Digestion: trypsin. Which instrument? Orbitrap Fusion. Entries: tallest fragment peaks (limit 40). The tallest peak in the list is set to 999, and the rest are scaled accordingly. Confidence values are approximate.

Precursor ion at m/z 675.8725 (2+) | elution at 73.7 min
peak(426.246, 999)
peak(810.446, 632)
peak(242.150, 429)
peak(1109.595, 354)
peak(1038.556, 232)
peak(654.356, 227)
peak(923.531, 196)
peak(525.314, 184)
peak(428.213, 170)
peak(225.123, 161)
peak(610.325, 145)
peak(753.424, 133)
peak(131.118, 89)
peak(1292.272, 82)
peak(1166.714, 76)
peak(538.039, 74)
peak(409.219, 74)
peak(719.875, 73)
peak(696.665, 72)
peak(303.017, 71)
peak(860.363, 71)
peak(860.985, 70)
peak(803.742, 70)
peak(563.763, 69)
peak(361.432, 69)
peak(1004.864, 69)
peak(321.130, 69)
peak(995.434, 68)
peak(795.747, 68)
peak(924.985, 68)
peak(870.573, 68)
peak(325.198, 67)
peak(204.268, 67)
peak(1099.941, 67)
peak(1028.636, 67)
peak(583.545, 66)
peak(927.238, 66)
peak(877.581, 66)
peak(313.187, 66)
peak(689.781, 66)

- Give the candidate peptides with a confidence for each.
  #1 IQADLGVEVPPGR - very high, 99%

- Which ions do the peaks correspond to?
  426.246 = y4; 525.314 = y5; 654.356 = y6; 753.424 = y7; 810.446 = y8; 923.531 = y9; 1038.556 = y10; 1109.595 = y11; 242.150 = b2; 313.187 = b3; 428.213 = b4; 409.219 = y4-NH3; 610.325 = y12-H2O²⁺; 225.123 = b2-NH3

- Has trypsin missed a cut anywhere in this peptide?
  Missed sites: 0.

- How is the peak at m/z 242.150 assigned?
  Ion b2 is the peak at m/z 242.150: the first 2 residues (IQ), charge 1+.

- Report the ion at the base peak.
  The peak at m/z 426.246 is y4: the last 4 residues (PPGR), charge 1+.

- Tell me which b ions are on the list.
  b2, b3 and b4.